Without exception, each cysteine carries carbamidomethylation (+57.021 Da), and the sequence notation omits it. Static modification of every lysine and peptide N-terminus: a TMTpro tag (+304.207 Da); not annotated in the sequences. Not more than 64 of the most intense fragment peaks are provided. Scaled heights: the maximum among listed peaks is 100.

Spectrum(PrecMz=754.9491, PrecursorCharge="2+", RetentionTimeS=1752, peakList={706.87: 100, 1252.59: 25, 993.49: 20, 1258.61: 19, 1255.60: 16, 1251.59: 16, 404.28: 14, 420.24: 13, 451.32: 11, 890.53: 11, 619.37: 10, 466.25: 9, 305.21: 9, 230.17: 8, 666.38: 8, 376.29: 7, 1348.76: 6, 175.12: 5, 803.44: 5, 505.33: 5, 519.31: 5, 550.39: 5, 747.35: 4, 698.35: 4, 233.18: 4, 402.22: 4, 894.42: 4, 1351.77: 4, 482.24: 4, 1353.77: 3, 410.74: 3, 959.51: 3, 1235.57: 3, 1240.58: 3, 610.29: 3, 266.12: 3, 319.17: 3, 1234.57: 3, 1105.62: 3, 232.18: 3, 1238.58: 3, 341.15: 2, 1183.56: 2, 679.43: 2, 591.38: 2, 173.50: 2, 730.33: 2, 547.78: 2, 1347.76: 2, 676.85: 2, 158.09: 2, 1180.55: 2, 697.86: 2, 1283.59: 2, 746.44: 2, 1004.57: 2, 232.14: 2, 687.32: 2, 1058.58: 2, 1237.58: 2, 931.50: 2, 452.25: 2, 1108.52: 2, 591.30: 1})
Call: VTNPNEVK 0.99
PTMs: only the fixed ones
Chemical formula: C54[13C]14H115N13[15N]4O20
Theoretical neutral mass: 1507.8855 Da
Error: -1.3 ppm
Organism: Rattus norvegicus
Precursor neutral mass: 1507.884 Da
Order not shown by the fragments: P4-N5
Fragment matches:
451.32	y1
550.39	y2
679.43	y3
890.53	y5
1004.57	y6
1105.62	y7
404.28	b1
505.33	b2
619.37	b3
959.51	b6
1058.58	b7
376.29	a1
591.38	a3
746.44	prec-NH3++
305.21	tag ion

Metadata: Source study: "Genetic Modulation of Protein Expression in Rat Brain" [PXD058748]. Material from Rattus norvegicus was analysed. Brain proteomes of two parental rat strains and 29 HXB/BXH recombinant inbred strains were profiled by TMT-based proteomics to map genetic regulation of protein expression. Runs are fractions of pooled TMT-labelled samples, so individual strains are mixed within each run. Sample details: material: whole brain. Digested with trypsin. Data were collected with HCD fragmentation on Orbitrap Fusion.